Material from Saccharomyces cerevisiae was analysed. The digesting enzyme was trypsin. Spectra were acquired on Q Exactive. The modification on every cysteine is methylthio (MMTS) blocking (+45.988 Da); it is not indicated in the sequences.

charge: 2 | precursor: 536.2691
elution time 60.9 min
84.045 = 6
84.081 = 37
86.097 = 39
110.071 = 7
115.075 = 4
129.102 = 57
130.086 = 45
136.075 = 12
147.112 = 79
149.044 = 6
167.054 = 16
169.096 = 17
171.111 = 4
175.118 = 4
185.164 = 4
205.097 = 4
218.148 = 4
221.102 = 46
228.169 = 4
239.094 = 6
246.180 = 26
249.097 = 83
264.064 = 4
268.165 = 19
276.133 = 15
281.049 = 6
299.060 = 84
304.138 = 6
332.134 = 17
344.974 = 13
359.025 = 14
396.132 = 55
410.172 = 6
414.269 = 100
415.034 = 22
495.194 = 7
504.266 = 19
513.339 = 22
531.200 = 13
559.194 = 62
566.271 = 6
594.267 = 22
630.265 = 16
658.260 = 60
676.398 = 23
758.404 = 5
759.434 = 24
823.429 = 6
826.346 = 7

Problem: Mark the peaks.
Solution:
mz,ion
147.112,y1
246.180,y2
414.269,y4
513.339,y5
676.398,y6
823.429,y7
249.097,b2
396.132,b3
559.194,b4
658.260,b5
826.346,b7
129.102,y1-H2O
130.086,y1-NH3
228.169,y2-H2O
759.434,y7-CH4SO
332.134,b3-CH4SO
495.194,b4-CH4SO
594.267,b5-CH4SO
84.045,a1
221.102,a2
531.200,a4
630.265,a5
504.266,p-CH4SO²⁺
169.096,internal PA
171.111,internal AV
268.165,internal VPA
410.172,internal M[Oxidation]YV
84.081,imm(K-NH3)
110.071,imm(H)
136.075,imm(Y)

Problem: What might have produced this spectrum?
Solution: [Gln->pyro-Glu]-QHM[Oxidation]YVPAVK
Confidence: very strong, 99%
Could also be: n/a

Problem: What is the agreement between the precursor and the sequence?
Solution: The expected m/z is 536.2682, making the error +1.6 ppm.

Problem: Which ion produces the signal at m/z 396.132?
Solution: mz=396.132; ion=b3; description=the first 3 residues (QHM), charge 1+

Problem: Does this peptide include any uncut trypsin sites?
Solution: No missed sites.

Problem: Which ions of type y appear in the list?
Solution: y1, y2, y4, y5, y6 and y7.